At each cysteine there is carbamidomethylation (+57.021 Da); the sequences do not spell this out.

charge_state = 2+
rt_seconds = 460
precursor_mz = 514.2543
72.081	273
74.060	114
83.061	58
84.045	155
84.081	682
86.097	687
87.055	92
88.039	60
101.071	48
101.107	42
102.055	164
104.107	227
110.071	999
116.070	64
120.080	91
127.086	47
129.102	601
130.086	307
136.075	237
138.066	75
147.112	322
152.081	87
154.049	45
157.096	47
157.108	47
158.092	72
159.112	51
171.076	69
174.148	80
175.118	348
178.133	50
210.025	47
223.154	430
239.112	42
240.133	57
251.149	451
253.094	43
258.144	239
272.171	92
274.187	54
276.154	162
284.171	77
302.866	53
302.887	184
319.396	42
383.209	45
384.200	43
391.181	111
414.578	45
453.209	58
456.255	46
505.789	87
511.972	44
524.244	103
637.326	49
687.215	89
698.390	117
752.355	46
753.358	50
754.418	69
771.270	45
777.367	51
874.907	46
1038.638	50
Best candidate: HLSDAIN[Deamidated]EK (prob. 99%)
PTMs: deamidation on N7
Molecular formula: C43H70N12O17
Monoisotopic mass: 1026.4982 Da
Precursor error: -4.0 ppm
Share of listed intensity explained: 61%
Bond coverage: 6 of 8
Neutral mass: 1026.494 Da
Residues the ladder does not order: H1-L2, S3-D4
Ion assignments: y1+ = 147.112, y2+ = 276.154, y3+ = 391.181, y7+ = 777.367, b2+ = 251.149, b4+ = 453.209, b5+ = 524.244, b6+ = 637.326, b7+ = 752.355, y1-H2O+ = 129.102, y1-NH3+ = 130.086, y2-H2O+ = 258.144, a2+ = 223.154, imm E-H2O = 84.045, imm K-NH3 = 84.081, imm L/I = 86.097, imm D = 88.039, imm K = 101.107, imm E = 102.055, imm H = 110.071

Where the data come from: Biological source: Mus musculus. Proteolytic enzyme: trypsin. Note that the data were acquired on Q Exactive with HCD fragmentation.